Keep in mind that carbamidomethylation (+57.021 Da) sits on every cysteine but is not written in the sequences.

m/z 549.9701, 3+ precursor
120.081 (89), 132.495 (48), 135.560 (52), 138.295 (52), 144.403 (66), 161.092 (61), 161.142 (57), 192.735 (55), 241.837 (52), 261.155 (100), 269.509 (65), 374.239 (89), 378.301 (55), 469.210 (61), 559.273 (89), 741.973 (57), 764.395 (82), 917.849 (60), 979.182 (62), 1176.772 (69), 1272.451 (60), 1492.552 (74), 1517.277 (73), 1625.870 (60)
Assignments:
261.155 → y3 +GGK
374.239 → y4 +I
764.395 → y7 +ENF
559.273 → b5
161.092 → a2
120.081 → immonium F
Candidate: TSEQLLVLENFIGGK (good)
Theoretical neutral mass: 1646.8879 Da; Precursor mass error: +0.3 ppm; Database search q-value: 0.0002; Source protein: 2-aminomuconic semialdehyde dehydrogenase (ALDH8A1, A0A671W9X5); Position in protein: 4-18

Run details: Species of origin: Sparus aurata. The sample was digested using trypsin. Measurements were performed with Q Exactive as the instrument.